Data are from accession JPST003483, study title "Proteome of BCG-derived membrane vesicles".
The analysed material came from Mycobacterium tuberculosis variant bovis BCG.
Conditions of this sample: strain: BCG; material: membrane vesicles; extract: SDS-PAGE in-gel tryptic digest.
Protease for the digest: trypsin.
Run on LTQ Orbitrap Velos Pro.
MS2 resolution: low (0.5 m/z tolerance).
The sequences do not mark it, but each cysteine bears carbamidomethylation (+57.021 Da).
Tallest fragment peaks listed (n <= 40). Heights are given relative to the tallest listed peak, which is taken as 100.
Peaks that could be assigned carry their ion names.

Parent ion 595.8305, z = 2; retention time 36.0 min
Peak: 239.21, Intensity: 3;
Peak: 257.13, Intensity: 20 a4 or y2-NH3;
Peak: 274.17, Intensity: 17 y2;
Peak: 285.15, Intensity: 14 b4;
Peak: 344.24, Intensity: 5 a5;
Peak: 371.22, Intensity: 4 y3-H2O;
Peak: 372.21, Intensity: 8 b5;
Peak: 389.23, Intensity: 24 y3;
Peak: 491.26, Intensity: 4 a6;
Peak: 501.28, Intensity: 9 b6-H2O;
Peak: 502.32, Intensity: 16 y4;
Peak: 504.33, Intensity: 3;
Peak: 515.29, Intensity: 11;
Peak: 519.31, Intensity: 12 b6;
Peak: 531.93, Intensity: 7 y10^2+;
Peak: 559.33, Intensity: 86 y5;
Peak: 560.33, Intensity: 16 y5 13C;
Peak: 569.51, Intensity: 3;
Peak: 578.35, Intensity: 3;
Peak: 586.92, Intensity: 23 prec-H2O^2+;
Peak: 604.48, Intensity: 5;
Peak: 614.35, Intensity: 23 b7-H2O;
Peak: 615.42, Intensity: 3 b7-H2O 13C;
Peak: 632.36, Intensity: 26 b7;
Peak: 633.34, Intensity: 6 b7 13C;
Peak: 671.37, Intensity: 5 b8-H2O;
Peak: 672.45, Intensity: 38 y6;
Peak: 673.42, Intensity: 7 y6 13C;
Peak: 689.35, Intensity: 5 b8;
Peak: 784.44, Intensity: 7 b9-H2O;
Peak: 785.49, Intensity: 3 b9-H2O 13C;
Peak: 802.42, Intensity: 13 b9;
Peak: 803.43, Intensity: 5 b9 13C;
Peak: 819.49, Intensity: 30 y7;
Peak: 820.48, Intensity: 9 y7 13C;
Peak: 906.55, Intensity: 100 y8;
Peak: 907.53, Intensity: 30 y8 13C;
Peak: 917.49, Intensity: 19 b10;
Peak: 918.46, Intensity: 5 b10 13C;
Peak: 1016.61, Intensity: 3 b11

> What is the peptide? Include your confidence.
GAGVSFLGIDVR - almost certain

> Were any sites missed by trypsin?
No.